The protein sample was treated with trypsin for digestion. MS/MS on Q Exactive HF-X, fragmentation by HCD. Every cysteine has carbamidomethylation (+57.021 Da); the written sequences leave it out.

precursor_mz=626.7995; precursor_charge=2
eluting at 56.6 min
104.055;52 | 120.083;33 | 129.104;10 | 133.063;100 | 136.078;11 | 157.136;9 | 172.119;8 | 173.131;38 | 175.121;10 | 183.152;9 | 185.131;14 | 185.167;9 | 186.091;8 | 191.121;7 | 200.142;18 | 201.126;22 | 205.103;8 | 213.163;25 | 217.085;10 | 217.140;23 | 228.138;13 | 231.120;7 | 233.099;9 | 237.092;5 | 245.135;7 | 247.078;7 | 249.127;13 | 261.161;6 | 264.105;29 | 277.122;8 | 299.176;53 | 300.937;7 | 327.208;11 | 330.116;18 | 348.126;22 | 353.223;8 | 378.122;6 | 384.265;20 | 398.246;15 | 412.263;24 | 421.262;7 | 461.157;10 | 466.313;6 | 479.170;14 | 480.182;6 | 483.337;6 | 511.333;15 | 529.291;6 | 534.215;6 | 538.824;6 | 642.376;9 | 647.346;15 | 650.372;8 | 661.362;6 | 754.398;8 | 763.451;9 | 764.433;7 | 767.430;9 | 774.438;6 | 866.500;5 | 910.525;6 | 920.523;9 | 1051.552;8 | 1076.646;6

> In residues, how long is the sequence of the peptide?
Its length is 11 residues.

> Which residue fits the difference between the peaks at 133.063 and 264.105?
Here the gap is 131.042, a match for methionine (M) with its residue mass of 131.040.

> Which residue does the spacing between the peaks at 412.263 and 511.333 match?
The difference is 99.070, which corresponds to valine (V), residue mass 99.068.

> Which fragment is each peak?
104.055 immonium M; 133.063 y1; 157.136 a2; 185.131 b2; 247.078 y2-NH3; 264.105 y2; 299.176 b3; 327.208 int. NIV; 348.126 y3-NH3; 378.122 int. MMD; 384.265 a4; 398.246 int. ANIV; 412.263 b4; 479.170 int. MMDT; 480.182 y4; 483.337 a5; 511.333 b5; 642.376 b6

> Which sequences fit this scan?
LANIVMMDTMN
Assignment confidence: 99%
Alternatives: none in contention

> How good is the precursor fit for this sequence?
m/z (calc) = 626.7904; error = +14.6 ppm.

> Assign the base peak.
The ion observed at m/z 133.063 is y1. It represents the last residue (N), charge 1+.

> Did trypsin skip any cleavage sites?
Count: 0.

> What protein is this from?
Acetolactate synthase AlsS (CNY62_11360, A0A1D2LI52, Brochothrix thermosphacta), residues 552 to 562 (not unique: other genes encoding it, 1).